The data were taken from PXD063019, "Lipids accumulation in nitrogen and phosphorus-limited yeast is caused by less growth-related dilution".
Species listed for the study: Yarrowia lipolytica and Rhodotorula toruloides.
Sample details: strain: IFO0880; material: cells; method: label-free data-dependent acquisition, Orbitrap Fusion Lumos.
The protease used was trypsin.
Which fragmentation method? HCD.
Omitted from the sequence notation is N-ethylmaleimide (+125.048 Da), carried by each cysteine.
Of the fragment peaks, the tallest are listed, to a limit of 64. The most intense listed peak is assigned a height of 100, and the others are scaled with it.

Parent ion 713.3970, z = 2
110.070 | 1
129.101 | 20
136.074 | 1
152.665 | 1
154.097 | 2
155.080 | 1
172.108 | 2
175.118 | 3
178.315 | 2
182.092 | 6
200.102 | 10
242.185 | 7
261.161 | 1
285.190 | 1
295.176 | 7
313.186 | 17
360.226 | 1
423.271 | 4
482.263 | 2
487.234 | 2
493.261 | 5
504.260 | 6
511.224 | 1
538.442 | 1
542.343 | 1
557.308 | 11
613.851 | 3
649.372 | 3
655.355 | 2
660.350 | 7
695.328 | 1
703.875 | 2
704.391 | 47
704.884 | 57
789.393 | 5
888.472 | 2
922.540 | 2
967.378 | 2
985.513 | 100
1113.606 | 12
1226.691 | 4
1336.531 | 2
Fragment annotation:
m/z 175.118: y1 +R
m/z 504.260: y4 +PMT
m/z 660.350: y6 +GV
m/z 789.393: y7 +E
m/z 985.513: y9 +PV
m/z 493.261: y9²⁺
m/z 1113.606: y10 +K
m/z 557.308: y10²⁺
m/z 1226.691: y11 +I
m/z 613.851: y11²⁺
m/z 649.372: y12²⁺ +A
m/z 200.102: b2 +QA
m/z 313.186: b3 +I
m/z 922.540: b9
m/z 487.234: y4-NH3
m/z 182.092: b2-H2O
m/z 295.176: b3-H2O
m/z 423.271: b4-H2O
m/z 172.108: a2
m/z 285.190: a3
m/z 704.391: precursor-H2O²⁺
m/z 704.884: precursor-NH3²⁺
m/z 242.185: int. IK
m/z 482.263: int. PVEGV
What it could be: {"QAIKPVEGVPMTR": "99%"}
PTMs: none
Theoretical neutral mass: 1424.7810 Da
Precursor error: -1.1 ppm
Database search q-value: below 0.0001
Measured neutral mass: 1424.779 Da
Residues whose order the peaks leave open: P5-V6, G8-V9, P10-T12